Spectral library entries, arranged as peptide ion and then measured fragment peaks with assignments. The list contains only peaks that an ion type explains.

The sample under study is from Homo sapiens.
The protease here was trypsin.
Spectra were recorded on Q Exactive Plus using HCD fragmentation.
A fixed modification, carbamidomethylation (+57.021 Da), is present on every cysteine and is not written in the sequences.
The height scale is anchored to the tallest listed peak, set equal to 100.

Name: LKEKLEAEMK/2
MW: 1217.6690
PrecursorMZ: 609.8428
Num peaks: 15
129.103 100 y1-H2O
130.087 15 y1-NH3
147.113 22 y1
242.187 8 b2
278.153 13 y2
371.229 6 b3
442.269 4 int(KLEA)
478.234 5 y4
553.305 6 y9(2+)
607.274 3 y5
720.358 6 y6
848.458 6 y7
941.538 3 b8
959.485 4 y8-H2O
977.497 13 y8
Reliability: confident, 99%